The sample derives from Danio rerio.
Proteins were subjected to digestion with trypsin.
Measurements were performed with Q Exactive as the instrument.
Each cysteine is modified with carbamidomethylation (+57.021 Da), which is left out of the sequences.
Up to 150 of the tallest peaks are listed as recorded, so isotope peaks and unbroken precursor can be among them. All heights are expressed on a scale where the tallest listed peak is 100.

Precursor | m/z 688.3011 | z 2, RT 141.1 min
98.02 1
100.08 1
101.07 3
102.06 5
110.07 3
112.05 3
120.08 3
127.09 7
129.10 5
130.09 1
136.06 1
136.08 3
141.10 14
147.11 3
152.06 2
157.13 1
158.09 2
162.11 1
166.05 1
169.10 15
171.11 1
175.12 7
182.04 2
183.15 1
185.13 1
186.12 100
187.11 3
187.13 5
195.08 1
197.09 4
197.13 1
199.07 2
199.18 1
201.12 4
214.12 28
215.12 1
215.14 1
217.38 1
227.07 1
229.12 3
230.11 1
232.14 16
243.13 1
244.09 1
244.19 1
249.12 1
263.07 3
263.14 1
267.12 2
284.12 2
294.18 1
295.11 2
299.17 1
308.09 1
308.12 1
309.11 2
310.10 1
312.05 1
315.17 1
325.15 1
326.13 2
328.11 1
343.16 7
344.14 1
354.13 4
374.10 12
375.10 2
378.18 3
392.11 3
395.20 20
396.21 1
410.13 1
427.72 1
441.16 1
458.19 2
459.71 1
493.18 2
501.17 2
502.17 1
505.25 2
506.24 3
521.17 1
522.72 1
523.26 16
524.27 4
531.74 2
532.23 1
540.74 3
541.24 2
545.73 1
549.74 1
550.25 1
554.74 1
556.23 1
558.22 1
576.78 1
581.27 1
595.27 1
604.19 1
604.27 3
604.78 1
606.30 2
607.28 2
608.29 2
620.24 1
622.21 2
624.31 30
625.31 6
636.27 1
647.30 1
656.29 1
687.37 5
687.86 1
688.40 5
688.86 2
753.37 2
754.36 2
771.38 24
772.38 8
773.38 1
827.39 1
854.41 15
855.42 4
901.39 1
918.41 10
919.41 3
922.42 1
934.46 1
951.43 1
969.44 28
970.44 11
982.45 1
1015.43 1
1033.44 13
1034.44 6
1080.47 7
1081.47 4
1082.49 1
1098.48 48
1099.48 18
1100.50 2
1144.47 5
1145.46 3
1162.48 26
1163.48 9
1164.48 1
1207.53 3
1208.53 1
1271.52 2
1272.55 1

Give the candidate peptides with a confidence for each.
#1 NVEDM(+15.99)FTQYGR (confidence 99%)

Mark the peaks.
175.12  y1
232.14  y2
395.20  y3
523.26  y4
624.31  y5
771.38  y6
918.41  y7
459.71  y7(2+)
1033.44  y8
1162.48  y9
214.12  b2
343.16  b3
458.19  b4
1144.47  b9
158.09  y1-17
505.25  y4-18
506.24  y4-17
606.30  y5-18
607.28  y5-17
753.37  y6-18
754.36  y6-17
854.41  y7-64
901.39  y7-17
969.44  y8-64
1015.43  y8-18
1098.48  y9-64
197.09  b2-17
325.15  b3-18
326.13  b3-17
441.16  b4-17
186.12  a2
315.17  a3
201.12  int VE-28
229.12  int VE
230.11  int TQ
249.12  int FT
263.07  int DM(+15.99)
267.12  int M(+15.99)F-28
295.11  int M(+15.99)F
344.14  int VED
374.10  int EDM(+15.99)-18
392.11  int EDM(+15.99)
410.13  int DM(+15.99)F
101.07  imm(Q)
102.06  imm(E)
120.08  imm(F)
136.08  imm(Y)
187.13  a2 isotope
215.12  b2 isotope
375.10  int EDM(+15.99)-18 isotope
396.21  y3 isotope
524.27  y4 isotope
625.31  y5 isotope
772.38  y6 isotope
773.38  y6 2nd isotope
855.42  y7-64 isotope
919.41  y7 isotope
970.44  y8-64 isotope
1034.44  y8 isotope
1099.48  y9-64 isotope
1100.50  y9-64 2nd isotope
1145.46  b9 isotope
1163.48  y9 isotope

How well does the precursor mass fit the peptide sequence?
The deviation from the calculated m/z of 688.3010 is +0.2 ppm.